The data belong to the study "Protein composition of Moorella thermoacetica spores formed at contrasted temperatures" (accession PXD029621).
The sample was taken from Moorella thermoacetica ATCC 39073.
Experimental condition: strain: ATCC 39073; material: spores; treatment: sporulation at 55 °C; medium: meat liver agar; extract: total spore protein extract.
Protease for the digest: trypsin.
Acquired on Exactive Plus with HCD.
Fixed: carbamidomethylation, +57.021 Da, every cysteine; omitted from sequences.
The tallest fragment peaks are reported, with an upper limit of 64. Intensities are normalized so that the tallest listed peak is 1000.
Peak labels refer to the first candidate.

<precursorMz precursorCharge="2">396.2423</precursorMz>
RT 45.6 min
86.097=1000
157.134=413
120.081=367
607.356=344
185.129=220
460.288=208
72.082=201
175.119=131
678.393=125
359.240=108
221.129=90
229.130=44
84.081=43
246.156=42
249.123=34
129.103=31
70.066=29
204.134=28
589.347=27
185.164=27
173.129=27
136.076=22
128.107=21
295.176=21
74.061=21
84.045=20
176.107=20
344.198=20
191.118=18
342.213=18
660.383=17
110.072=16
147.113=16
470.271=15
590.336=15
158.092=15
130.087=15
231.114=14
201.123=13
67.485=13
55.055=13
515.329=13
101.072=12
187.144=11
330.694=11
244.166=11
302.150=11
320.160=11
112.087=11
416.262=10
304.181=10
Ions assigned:
175.119 y1
246.156 y2
359.240 y3
460.288 y4
607.356 y5
304.181 y5++
678.393 y6
185.129 b2
158.092 y1-NH3
229.130 y2-NH3
342.213 y3-NH3
589.347 y5-H2O
590.336 y5-NH3
295.176 y5-H2O++
660.383 y6-H2O
330.694 y6-H2O++
157.134 a2
221.129 internal FT-CO
231.114 internal FT-H2O
249.123 internal FT
302.150 internal AFT-H2O
320.160 internal AFT
74.061 T immonium
86.097 L/I immonium
112.087 R-NH3 immonium
120.081 F immonium
Putative peptide: LAFTIAR
ID confidence: secure
Share of listed intensity explained: 83%
Bond coverage: 6 of 6
Neutral mass: 790.470 Da